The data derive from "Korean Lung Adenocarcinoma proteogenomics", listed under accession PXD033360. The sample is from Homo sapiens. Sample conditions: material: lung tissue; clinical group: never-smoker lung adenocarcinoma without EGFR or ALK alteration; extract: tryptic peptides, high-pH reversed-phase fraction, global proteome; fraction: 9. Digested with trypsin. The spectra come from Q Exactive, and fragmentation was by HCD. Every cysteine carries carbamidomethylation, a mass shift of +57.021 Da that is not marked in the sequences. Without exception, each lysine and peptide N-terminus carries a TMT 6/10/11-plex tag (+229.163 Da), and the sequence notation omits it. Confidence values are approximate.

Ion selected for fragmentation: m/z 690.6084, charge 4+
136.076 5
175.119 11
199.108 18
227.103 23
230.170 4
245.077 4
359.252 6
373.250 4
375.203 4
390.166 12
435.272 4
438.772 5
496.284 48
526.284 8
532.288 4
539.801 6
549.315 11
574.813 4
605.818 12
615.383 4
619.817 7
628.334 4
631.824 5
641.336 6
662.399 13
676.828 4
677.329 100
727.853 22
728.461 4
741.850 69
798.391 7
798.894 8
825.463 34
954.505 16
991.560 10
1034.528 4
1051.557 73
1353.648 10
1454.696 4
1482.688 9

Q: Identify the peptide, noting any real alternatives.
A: RVFIMDSCDELIPEYLNFIR
ID confidence: 0.99

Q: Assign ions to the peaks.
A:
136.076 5 imm Y
175.119 11 y1+
199.108 18 PE-CO internal
227.103 23 PE internal
230.170 4 cleaved tag
245.077 4 DE internal
359.252 6 unknown
373.250 4 b4++
375.203 4 LNF internal
390.166 12 PEY internal
435.272 4 y3+
438.772 5 b5++
496.284 48 b6++
526.284 8 y8++
532.288 4 y4-NH3+
539.801 6 b7++
549.315 11 y4+
574.813 4 unknown
605.818 12 unknown
615.383 4 b3-NH3+
619.817 7 b8++
628.334 4 unknown
631.824 5 unknown
641.336 6 unknown
662.399 13 y5+
676.828 4 unknown
677.329 100 b9++
727.853 22 unknown
728.461 4 b4-NH3+
741.850 69 b10++
798.391 7 b11++
798.894 8 b11++ M+1
825.463 34 y6+
954.505 16 y7+
991.560 10 b6+
1034.528 4 y8-NH3+
1051.557 73 y8+
1353.648 10 b9+
1454.696 4 a10+
1482.688 9 b10+

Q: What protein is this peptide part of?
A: Heat shock protein HSP 90-beta (HSP90AB1, P08238), residues 359 to 378.

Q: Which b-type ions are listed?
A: b4, b5, b6, b7, b8, b9, b10 and b11.

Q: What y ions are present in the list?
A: y1, y3, y4, y5, y6, y7 and y8.

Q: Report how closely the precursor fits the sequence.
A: The calculated m/z equals 690.6079; accordingly, the error equals +0.7 ppm.